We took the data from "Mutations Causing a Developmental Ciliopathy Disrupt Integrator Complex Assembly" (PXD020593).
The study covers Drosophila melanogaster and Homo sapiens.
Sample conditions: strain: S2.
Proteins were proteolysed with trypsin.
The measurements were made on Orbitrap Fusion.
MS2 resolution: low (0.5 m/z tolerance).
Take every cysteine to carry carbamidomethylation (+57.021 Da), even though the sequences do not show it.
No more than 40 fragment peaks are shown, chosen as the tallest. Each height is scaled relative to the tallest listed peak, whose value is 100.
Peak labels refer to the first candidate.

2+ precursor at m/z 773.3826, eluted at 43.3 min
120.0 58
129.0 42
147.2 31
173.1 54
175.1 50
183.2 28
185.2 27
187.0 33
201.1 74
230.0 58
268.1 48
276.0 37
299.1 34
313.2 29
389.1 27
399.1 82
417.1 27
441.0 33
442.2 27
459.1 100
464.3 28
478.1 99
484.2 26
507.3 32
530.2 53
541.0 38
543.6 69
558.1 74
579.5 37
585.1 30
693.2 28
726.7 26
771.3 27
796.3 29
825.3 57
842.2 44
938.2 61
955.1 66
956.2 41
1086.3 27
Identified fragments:
- 175.1: y2
- 230.0: b2
- 276.0: y3
- 389.1: y4
- 441.0: b4-H2O
- 459.1: b4
- 541.0: b5-NH3
- 558.1: b5
- 771.3: b7
- 842.2: b8
- 1086.3: b10
Candidate: NDNDVVNAIMALTVG [near certain, 99%]
Formula: C64H108N18O24S; Calculated monoisotopic mass: 1544.7505 Da; Explained intensity: 29%; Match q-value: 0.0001; Observed mass: 1544.751 Da; Residues the ladder does not order: N1-D2, N3-D4, V6-N7, I9-M10, V14-G15